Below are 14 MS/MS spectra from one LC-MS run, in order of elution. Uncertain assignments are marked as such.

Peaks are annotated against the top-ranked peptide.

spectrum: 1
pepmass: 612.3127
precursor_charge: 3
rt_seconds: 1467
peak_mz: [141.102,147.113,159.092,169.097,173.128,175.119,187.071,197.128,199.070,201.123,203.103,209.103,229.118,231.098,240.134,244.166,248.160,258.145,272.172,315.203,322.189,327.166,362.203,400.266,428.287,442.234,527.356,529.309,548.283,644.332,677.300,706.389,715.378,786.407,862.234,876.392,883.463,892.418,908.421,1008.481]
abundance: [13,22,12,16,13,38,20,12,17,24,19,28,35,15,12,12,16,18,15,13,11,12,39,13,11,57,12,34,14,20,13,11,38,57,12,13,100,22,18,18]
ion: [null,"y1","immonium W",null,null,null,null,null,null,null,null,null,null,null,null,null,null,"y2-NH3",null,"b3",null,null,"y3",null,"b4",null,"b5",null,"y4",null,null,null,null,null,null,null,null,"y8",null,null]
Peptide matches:
1. SKVIVTEGEGGETWSQK, probability 90%
Modifications: none
Formula: C79H127N21O29
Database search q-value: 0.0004
Neutral mass: 1833.916 Da

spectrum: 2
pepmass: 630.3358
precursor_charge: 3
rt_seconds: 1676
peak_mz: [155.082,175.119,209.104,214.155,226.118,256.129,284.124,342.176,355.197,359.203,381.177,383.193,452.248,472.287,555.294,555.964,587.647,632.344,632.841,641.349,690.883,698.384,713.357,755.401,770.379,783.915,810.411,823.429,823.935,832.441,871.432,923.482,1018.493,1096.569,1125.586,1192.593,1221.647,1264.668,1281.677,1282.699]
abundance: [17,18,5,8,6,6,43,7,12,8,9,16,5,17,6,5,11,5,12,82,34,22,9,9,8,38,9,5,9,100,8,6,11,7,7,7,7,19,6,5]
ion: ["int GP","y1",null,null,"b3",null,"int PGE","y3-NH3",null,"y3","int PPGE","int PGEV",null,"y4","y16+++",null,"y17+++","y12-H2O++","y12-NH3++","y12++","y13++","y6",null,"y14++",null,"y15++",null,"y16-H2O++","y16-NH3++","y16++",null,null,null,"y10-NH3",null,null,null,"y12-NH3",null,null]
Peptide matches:
1. AGPPGEVPAATSRPEIPSR, probability 99%
Modifications: none
Formula: C81H133N25O27
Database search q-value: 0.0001
Neutral mass: 1887.986 Da

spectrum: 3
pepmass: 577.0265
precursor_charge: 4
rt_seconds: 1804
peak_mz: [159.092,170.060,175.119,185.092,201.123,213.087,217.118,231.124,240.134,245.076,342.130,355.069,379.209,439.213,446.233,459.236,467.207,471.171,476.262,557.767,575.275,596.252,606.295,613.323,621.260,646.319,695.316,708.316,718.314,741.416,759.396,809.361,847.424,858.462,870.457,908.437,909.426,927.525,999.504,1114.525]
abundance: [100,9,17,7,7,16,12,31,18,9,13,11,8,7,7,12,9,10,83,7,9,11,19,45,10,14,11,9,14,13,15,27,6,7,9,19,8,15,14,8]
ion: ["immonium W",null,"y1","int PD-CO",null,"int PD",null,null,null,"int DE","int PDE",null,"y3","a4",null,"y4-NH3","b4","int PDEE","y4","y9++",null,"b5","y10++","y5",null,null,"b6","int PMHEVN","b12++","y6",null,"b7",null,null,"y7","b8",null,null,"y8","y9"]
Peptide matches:
1. TPMHEVNVWPDEEKHPGFR, probability 99%
Modifications: none
Formula: C103H149N29O30S
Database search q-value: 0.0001
Neutral mass: 2304.077 Da

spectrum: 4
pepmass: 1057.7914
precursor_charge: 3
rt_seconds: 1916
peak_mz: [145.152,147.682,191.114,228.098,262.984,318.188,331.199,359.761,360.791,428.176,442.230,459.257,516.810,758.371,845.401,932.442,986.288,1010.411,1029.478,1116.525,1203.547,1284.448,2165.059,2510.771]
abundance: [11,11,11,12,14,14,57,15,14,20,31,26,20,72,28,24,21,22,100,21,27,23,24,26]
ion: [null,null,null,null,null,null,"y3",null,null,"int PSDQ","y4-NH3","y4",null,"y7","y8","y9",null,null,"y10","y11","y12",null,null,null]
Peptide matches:
1. SGSEASLDSTESESSDASGLASSPSSPSDQPSK, probability 90%
Modifications: none
Formula: C124H199N35O62
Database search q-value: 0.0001
Neutral mass: 3170.352 Da

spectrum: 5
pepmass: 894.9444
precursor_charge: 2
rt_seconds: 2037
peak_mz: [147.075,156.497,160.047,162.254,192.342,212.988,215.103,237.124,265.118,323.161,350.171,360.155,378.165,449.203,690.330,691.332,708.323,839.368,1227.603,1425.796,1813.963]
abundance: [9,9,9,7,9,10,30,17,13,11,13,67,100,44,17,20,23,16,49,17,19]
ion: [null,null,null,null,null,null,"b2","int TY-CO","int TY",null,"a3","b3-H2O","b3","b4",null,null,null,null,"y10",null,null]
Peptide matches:
1. (ac)-ATYALPESHKEMLEK, probability 90%
Modifications: acetylation on the N-terminus
Formula: C79H125N19O26S
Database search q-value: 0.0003
Neutral mass: 1787.874 Da

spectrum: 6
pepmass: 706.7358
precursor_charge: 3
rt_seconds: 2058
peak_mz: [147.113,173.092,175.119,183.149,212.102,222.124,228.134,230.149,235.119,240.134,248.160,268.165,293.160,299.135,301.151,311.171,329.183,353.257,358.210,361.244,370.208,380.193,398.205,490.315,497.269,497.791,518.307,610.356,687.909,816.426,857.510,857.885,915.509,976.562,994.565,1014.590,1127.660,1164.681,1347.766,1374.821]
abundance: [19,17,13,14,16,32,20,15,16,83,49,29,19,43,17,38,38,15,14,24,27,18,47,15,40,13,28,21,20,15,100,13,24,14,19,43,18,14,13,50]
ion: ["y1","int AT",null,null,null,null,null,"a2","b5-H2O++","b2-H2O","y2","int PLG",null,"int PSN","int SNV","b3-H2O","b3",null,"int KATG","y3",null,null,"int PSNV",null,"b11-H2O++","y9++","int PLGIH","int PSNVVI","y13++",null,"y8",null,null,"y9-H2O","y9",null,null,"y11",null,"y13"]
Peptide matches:
1. EKATGASVPLGIHPSNVVITK, probability 90%
Modifications: none
Formula: C94H160N26O29
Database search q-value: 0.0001
Neutral mass: 2117.186 Da

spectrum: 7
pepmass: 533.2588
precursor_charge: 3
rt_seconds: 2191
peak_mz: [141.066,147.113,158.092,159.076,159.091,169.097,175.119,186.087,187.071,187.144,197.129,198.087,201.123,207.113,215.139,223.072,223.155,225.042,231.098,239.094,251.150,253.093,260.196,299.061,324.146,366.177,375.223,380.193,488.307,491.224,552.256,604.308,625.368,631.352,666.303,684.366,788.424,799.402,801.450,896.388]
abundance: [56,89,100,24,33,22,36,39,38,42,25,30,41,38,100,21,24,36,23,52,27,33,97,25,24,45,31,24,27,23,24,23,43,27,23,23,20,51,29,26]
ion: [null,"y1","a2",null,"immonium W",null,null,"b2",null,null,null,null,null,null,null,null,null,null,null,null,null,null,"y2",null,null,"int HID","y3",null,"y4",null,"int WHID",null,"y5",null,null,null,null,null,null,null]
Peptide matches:
1. NAAGETENWHIDLK, probability 90%
Modifications: none
Formula: C69H104N20O24
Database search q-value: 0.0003
Neutral mass: 1596.755 Da

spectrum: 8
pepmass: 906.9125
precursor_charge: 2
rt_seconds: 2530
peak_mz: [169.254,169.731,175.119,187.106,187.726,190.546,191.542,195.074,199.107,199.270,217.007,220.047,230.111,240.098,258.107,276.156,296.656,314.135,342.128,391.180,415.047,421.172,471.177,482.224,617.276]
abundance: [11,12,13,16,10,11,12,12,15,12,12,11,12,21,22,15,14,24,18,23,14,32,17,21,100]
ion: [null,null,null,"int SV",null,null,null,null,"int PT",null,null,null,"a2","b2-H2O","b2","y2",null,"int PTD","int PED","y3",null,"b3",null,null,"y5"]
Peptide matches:
1. QEYYPTDSVIPEDEK, probability 90%
Modifications: none
Formula: C80H117N17O31
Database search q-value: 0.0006
Neutral mass: 1811.810 Da

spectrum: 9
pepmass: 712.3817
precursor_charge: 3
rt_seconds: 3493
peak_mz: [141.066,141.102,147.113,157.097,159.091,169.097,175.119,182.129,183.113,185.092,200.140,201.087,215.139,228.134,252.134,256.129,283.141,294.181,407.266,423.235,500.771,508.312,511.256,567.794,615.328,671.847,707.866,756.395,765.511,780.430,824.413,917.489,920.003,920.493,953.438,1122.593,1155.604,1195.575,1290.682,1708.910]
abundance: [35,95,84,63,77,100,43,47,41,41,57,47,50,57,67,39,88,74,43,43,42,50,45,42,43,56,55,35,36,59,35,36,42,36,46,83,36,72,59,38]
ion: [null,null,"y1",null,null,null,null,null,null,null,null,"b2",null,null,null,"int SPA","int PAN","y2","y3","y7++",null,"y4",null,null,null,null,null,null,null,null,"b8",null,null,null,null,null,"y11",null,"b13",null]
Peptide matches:
1. (ac)-ASPANLDIRPAAAEAHTLFK, probability 90%
Modifications: acetylation on the N-terminus
Formula: C95H151N27O29
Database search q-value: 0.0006
Neutral mass: 2134.123 Da

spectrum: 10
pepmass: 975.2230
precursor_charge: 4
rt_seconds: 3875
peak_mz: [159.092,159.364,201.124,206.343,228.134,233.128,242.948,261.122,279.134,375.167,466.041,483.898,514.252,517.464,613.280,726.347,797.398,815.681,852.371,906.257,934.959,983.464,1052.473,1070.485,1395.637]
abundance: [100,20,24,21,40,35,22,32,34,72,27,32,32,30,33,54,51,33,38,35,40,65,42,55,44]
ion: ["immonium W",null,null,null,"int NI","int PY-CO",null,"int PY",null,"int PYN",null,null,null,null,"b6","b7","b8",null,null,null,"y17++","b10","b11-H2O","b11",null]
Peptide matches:
1. AFADHALAADSWQSPYNIAPESGSFKDGQYQATILK, probability 60%
Neutral mass: 3896.863 Da

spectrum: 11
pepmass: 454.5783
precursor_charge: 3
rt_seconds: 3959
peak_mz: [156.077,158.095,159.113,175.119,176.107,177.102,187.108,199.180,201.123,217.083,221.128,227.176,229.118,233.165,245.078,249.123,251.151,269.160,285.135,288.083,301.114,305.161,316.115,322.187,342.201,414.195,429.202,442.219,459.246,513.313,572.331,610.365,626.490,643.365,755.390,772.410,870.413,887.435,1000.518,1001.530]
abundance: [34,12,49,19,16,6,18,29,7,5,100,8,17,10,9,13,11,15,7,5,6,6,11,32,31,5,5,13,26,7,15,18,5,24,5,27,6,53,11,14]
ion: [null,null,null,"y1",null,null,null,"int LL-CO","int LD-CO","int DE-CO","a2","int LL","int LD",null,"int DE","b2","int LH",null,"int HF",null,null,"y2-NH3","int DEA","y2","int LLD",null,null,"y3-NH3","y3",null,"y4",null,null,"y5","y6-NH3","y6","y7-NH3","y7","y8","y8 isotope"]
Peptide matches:
1. TFLLDEALHFR, probability 99%
Modifications: none
Formula: C64H96N16O17
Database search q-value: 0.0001
Neutral mass: 1360.713 Da
Probably co-isolated: NADIIIIPAGIPR (3+, m/z 454.94): 301.114 [b3], 414.195 [b4], 513.313 [y5], 610.365 [y6]

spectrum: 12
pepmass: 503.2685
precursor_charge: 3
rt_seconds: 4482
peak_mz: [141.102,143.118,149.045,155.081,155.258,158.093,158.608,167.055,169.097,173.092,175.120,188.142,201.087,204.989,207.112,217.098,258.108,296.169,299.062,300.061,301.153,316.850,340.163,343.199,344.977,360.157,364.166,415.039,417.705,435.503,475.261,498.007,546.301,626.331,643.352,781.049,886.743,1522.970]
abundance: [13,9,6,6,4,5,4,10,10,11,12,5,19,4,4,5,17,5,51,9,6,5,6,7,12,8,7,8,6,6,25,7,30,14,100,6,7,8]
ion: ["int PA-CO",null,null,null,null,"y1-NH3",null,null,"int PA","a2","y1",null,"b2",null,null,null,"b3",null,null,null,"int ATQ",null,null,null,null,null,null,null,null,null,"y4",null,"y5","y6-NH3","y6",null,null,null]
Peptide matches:
1. AEGIFSFLPATQAR, probability 90%
Modifications: none
Formula: C69H106N18O20
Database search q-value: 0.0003
Neutral mass: 1506.784 Da

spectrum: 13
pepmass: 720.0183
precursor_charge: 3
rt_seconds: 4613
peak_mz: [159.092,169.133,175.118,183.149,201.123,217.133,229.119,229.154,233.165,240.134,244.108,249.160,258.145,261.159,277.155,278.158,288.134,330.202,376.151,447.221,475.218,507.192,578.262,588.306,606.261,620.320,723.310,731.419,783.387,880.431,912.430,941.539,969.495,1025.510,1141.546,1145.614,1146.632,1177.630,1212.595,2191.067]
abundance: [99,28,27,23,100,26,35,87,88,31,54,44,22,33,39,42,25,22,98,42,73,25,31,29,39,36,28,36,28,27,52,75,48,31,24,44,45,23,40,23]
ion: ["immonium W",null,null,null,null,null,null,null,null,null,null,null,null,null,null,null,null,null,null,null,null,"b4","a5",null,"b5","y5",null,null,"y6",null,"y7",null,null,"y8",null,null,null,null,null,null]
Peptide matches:
1. MPYDVIWLDIEYTDEKK, probability 90%
Modifications: none
Formula: C100H148N20O31S
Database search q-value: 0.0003
Neutral mass: 2157.033 Da

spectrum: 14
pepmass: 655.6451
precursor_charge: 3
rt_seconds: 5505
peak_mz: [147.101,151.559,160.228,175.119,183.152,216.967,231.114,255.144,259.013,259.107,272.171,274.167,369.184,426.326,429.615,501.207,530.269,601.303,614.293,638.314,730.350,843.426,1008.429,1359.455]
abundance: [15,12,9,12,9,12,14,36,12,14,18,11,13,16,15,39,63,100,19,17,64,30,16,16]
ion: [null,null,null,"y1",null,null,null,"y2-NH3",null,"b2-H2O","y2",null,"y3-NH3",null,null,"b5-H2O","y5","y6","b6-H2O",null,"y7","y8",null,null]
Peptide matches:
1. EFGNALVEMMLEAGSNPR, probability 90%
Modifications: none
Formula: C83H133N23O28S2
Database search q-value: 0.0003
Neutral mass: 1963.913 Da

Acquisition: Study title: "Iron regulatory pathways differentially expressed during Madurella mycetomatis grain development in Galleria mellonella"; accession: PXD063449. The sample material stems from Madurella mycetomatis. The sample: strain: MM55; material: mycelia; treatment: iron limitation; time: 7 days; medium: iron-deplete yeast nitrogen base with glucose and glutamine, pH 6.5; extract: SDS lysate, FASP tryptic digest. The proteins underwent trypsin digestion. Setup: Q Exactive, HCD.